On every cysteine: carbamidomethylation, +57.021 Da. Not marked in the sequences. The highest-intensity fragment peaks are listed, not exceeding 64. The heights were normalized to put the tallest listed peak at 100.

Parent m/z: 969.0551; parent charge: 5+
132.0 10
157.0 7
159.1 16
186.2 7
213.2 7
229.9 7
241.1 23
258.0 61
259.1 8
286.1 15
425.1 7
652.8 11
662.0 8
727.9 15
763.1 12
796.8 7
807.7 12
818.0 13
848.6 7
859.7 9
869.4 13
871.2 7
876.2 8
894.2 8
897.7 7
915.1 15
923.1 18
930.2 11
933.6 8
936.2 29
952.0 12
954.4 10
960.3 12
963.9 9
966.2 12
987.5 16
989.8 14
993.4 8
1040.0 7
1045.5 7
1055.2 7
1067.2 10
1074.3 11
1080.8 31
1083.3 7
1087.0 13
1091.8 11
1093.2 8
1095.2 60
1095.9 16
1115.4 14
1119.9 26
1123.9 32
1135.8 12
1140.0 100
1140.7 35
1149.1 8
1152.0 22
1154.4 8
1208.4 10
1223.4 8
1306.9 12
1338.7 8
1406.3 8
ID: WVYQM[Oxidation]TPHDEWDFDGINEM[Oxidation]ILTDQKFDGKDRPLLTHFDR
Estimated confidence: 0.90
Modified residues: oxidation on M5 and oxidation on M19
Formula: C217H314N56O67S2
Monoisotopic mass: 4840.2326 Da
Backbone bonds with an ion: 10 of 38
Neutral mass: 4840.239 Da
Order not shown by the fragments: W1-V2, Y3-D9, E10-E18, T22-Q24, K25-F26, K29-R39
Annotated peaks:
ion	m/z
y1-H2O	157.0
imm W	159.1
a2	258.0
b2	286.1
y12 2+	727.9
y15 2+	923.1
b26 3+	1091.8
y18 2+	1095.2
b18 2+	1140.7
b28 3+	1149.1
y19 2+	1152.0
y20 2+	1208.4
y30 3+	1223.4

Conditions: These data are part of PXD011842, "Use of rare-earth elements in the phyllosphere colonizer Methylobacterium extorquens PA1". Derived from Methylorubrum extorquens PA1. Sample conditions: strain: PA1; material: bacterial cells; setting: in planta (Arabidopsis thaliana phyllosphere). Peptides were produced with trypsin as the protease. Setup: Orbitrap Fusion, HCD. Low-resolution MS/MS; allow 0.5 m/z on fragment masses.